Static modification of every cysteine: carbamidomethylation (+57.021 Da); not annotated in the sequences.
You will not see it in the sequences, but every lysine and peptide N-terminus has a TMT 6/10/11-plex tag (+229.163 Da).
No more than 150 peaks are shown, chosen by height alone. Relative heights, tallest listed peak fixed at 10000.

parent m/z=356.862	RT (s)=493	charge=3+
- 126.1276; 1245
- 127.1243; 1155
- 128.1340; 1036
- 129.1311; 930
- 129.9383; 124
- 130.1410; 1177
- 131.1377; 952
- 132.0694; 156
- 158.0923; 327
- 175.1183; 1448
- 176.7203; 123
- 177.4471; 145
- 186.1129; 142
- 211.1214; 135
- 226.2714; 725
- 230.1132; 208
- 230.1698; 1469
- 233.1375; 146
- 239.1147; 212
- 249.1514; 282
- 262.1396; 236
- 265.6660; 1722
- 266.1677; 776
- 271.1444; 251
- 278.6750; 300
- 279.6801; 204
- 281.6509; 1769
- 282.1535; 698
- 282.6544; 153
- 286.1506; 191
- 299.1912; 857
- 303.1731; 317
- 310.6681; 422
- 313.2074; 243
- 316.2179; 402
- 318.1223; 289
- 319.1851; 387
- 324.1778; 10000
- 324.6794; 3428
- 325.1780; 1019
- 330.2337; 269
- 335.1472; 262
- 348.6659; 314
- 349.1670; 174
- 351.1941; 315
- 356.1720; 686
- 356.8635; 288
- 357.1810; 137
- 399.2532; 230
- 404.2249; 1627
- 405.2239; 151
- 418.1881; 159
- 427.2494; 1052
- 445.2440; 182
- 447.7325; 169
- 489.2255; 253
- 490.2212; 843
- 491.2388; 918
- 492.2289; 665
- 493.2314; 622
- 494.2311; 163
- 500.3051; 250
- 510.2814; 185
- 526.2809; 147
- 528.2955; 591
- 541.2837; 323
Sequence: S[Dehydrated]QTHTQR, leaning; alternatively SQT[Dehydrated]HTQR, doubtful
Protein: Arginine/serine-rich coiled-coil protein 2 (RSRC2, Q7L4I2) | Observed mass: 1067.564 Da
Peak assignments (first sequence): {"175.1183": "y1", "303.1731": "y2", "404.2249": "y3", "541.2837": "y4", "271.1444": "y4^2+", "299.1912": "b1", "427.2494": "b2", "528.2955": "b3", "447.7325": "b6^2+", "158.0923": "y1-NH3", "286.1506": "y2-NH3", "262.1396": "y4-H2O^2+", "510.2814": "b3-H2O", "324.1778": "b4-H2O^2+", "399.2532": "a2", "500.3051": "a3", "356.8635": "prec^3+", "230.1132": "int QT", "239.1147": "int TH", "230.1698": "tag ion", "126.1276": "tag reporter", "127.1243": "tag reporter", "128.1340": "tag reporter", "129.1311": "tag reporter", "130.1410": "tag reporter", "131.1377": "tag reporter", "324.6794": "b4-H2O^2+ 13C", "325.1780": "b4-H2O^2+ 13C2"}

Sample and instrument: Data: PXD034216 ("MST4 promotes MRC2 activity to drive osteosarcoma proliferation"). The biological material was derived from Homo sapiens. Recorded for this sample: strain: SaOS-2; material: osteosarcoma cells; tmt mix: MST4 overexpression and empty vector control, three replicates each. The digesting enzyme was trypsin. Spectra from Orbitrap Fusion, fragmentation method HCD.